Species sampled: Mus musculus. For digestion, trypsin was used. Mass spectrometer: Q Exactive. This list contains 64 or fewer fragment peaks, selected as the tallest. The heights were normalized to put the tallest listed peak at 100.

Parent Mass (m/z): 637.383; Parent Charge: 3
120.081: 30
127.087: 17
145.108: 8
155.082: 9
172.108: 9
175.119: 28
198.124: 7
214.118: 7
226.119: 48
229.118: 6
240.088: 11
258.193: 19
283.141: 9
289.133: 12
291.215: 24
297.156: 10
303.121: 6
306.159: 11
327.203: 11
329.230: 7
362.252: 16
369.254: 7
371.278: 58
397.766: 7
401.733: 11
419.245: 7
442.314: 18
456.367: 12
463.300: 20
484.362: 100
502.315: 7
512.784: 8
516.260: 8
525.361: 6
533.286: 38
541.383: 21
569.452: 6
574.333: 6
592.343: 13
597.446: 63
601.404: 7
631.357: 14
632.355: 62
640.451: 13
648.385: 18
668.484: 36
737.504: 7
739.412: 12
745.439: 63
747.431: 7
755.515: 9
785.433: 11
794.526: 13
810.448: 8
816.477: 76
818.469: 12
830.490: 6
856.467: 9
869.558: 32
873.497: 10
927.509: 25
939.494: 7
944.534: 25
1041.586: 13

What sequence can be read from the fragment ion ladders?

From precursor m/z 637.383 and charge 3+, the neutral mass comes to 1909.127 Da.

y series, read from the C-terminus, beginning at water plus a proton (19.018):
y1 175.119: +156.101 = R
y2 306.159: +131.040 = M
y3 419.245: +113.086 = L/I
y4 533.286: +114.041 = N
y5 632.355: +99.069 = V
y6 745.439: +113.084 = L/I
y7 816.477: +71.038 = A
y8 944.534: +128.057 = Q
y9 1041.586: +97.052 = P
Delta (MH+ - last y): 868.55 = residues left unassigned

b series from the N-terminal end, starting value H+ (1.007):
b1 258.193: +257.186 = L/I with the terminal +144.10
b2 371.278: +113.085 = L/I
b3 484.362: +113.084 = L/I
b4 597.446: +113.084 = L/I
b5 668.484: +71.038 = A
b6 755.515: +87.031 = S
b? 869.558: +114.043 = tentatively N, or G + G

Partial sequence: (+144.10)-LLLLAS[114.043]PQALVNLMR. L = Leu or Ile.

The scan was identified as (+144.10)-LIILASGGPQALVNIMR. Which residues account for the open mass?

GG weighs 114.043, for the gap of 114.043.
Whole peptide: calculated 1909.130 Da, measured 1909.127.

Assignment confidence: confident
Assignments:
m/z 484.36: b3
m/z 816.48: y7
m/z 597.45: b4
m/z 745.44: y6
m/z 632.36: y5
m/z 371.28: b2
m/z 226.12: internal-PQ
m/z 533.29: y4
m/z 668.48: b5
m/z 869.56: b8
m/z 175.12: y1
m/z 944.53: y8
m/z 927.51: y8-NH3
m/z 258.19: b1
m/z 127.09: internal-GP-CO
m/z 1041.59: y9
m/z 794.53: b7-H2O
m/z 818.47: y16-NH3^2+
m/z 456.37: a3
m/z 289.13: y2-NH3
m/z 306.16: y2
m/z 327.20: internal-LVN
m/z 297.16: internal-PQA
m/z 283.14: internal-GPQ
m/z 155.08: internal-GP
m/z 755.52: b6
m/z 512.78: y9-NH3^2+
m/z 145.11: whole tag
m/z 516.26: y4-NH3
m/z 737.50: b6-H2O
m/z 419.25: y3
m/z 214.12: internal-VN
m/z 198.12: internal-PQ-CO
m/z 569.45: a4